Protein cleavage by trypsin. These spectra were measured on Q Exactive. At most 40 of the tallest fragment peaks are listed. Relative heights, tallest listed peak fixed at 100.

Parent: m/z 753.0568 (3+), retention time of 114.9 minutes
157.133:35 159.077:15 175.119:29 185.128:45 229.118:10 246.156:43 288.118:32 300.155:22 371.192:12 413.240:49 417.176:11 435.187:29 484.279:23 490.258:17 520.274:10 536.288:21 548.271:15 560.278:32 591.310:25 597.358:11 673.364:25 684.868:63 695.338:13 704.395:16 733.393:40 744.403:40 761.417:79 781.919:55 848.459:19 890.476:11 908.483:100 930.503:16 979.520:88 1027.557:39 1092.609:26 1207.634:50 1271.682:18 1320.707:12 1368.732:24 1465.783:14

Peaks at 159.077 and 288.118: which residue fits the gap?
Between the peaks lies a gap of 129.041, matching glutamate (E), for which the residue mass is 129.043.

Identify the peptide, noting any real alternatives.
SAEFIFPPPPFPSVAIAQDAR
Certainty: 99%

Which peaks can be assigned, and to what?
m/z 175.119: y1+
m/z 246.156: y2+
m/z 560.278: y5+
m/z 673.364: y6+
m/z 744.403: y7+
m/z 930.503: y9+
m/z 1027.557: y10+
m/z 1271.682: y12+
m/z 1368.732: y13+
m/z 684.868: y13++
m/z 1465.783: y14+
m/z 733.393: y14++
m/z 781.919: y15++
m/z 159.077: b2+
m/z 288.118: b3+
m/z 435.187: b4+
m/z 548.271: b5+
m/z 695.338: b6+
m/z 417.176: b4-H2O+
m/z 520.274: a5+
m/z 536.288: internal PPPPF
Apparently also in the isolation window: ALIDLAFGITSLDR, charge 2, m/z 752.92; its peaks: b2+ 185.128, b4+ 413.240, y5+ 591.310, b6+ 597.358, y6+ 704.395, y7+ 761.417, y8+ 908.483, y9+ 979.520, y10+ 1092.609, y11+ 1207.634